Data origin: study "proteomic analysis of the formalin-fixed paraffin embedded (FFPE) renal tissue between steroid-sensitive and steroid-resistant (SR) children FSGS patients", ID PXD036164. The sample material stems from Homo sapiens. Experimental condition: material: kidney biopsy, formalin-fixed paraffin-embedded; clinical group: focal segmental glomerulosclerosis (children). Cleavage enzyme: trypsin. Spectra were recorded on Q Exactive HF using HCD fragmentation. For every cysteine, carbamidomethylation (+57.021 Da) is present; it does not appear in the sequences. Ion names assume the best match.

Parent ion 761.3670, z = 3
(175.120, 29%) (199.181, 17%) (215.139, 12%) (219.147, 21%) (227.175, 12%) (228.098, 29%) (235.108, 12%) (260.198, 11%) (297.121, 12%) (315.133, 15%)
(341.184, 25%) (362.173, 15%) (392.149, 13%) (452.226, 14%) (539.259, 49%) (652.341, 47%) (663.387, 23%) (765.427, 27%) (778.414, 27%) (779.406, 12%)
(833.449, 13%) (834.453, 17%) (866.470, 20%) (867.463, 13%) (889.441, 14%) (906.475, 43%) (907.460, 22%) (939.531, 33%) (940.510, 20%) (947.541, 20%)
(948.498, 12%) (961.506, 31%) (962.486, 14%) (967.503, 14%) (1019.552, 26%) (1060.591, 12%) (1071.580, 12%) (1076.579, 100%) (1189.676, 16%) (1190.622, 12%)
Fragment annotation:
ion	m/z
y1 +R	175.120
y3 +YN	452.226
y4 +S	539.259
y5 +L	652.341
y6 +L	765.427
y7 +T	866.470
b3 +VFD	362.173
a2	219.147
internal DFE	392.149
Candidate sequences: {"VFDFELSSQDM[Oxidation]TTLLSYNR": "high"}
Formula: C100H152N24O35S | Precursor error: +9.6 ppm | Explained intensity: 27% | Bonds covered: 7 of 18 | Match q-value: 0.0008 | Organism: Homo sapiens | Neutral mass: 2281.079 Da | Order not fixed by the main ion series: V1-D3, F4-T12, Y17-N18